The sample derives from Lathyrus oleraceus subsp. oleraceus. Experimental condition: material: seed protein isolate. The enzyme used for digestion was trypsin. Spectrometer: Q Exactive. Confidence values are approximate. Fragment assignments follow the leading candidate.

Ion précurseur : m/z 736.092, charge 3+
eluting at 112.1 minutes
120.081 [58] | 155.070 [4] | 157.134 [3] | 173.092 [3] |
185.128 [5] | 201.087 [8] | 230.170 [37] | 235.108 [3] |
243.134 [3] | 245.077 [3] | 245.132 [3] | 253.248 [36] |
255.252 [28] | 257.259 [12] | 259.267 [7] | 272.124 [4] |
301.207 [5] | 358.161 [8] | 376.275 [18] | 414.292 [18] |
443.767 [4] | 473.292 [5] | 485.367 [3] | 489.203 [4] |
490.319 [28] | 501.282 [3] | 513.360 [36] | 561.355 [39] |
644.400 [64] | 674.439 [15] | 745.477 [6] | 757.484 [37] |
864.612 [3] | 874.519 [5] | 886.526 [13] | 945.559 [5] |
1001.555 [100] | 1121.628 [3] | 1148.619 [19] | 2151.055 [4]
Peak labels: 376.275 y1+, 490.319 y2+, 561.355 y3+, 674.439 y4+, 745.477 y5+, 874.519 y6+, 945.559 y7+, 301.207 b1+, 414.292 b2+, 513.360 b3+, 644.400 b4+, 757.484 b5+, 886.526 b6+, 1001.555 b7+, 1148.619 b8+, 473.292 y2-NH3+, 485.367 a3+, 157.134 internal-LA-CO, 173.092 internal-AE-CO, 185.128 internal-LA, 201.087 internal-AE, 243.134 internal-LE, 245.077 internal-ED, 245.132 internal-ML, 272.124 internal-AEA, 358.161 internal-LED, 489.203 internal-MLED, 120.081 F immonium, 230.170 tag ion
Sequence: [TMT6plex]-ALVMLEDFLAEALANK[TMT6plex], probability 99%
PTMs: a TMT 6/10/11-plex tag on the N-terminus and a TMT 6/10/11-plex tag on K16
Chemical formula: C95[13C]8H170N20[15N]2O28S
Calculated monoisotopic mass: 2205.2485 Da
Explained intensity: 84%
Backbone bonds with an ion: 15 of 15
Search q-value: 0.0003
Source protein: Eukaryotic translation initiation factor 3 subunit C (KIW84_015904, A0A9D5BS69)
Precursor neutral mass: 2205.254 Da
Order not shown by the fragments: none